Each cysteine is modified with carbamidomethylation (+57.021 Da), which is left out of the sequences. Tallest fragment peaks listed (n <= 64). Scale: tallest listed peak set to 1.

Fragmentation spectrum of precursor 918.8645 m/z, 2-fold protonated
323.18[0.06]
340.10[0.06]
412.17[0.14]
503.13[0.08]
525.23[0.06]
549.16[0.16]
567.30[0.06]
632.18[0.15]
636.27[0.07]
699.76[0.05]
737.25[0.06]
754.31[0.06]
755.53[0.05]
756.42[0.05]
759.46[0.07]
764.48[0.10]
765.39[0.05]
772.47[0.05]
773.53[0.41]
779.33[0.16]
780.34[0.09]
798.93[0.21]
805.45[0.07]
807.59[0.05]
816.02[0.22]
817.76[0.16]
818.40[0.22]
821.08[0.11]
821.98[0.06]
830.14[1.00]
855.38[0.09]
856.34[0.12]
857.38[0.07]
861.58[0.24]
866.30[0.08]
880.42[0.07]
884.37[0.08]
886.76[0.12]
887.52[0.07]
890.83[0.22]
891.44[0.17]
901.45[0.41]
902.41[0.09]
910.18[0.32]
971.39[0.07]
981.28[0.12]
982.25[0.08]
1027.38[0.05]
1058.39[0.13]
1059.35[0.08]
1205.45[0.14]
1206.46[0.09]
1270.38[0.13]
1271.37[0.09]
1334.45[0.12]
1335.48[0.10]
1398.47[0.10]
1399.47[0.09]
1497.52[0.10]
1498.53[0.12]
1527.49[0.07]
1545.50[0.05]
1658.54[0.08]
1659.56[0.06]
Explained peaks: 567.30: y4+, 856.34: y6+ +CE, 971.39: y7+ +D, 1058.39: y8+ +S, 1205.45: y9+ +F, 1334.45: y10+ +E, 1497.52: y11+ +Y, 817.76: y12++ +H, 861.58: y13++ +S, 340.10: b3+ +DSH, 503.13: b4+ +Y, 632.18: b5+ +E, 779.33: b6+ +F, 866.30: b7+ +S, 981.28: b8+ +D, 1270.38: b10+ +CE, 1398.47: b11+ +K, 699.76: b11++, 1545.50: b12+ +F, 773.53: b12++, 1658.54: b13+ +L, 830.14: b13++, 549.16: y4-H2O+, 1527.49: b12-H2O+, 910.18: parent-H2O++, 780.34: b6+ isotope, 857.38: y6+ isotope, 982.25: b8+ isotope, 1059.35: y8+ isotope, 1206.46: y9+ isotope, 1271.37: b10+ isotope, 1335.48: y10+ isotope, 1399.47: b11+ isotope, 1498.53: y11+ isotope, 1659.56: b13+ isotope
Shortlist:
1) DSHYEFSDCEKFLC: 99%
Modifications: only the fixed ones; Chemical formula: C79H109N19O28S2; Calculated monoisotopic mass: 1835.7131 Da; Error: +0.7 ppm; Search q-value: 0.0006; Measured neutral mass: 1835.714 Da; Peptide ends: one end was not made by the enzyme

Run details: The sample: run type: standard; material: synthetic tryptic peptide pool. Note that the data were acquired on Orbitrap Fusion ETD with CID fragmentation. Expect fragment mass errors of up to 0.5 m/z. The peptides are synthetic standards.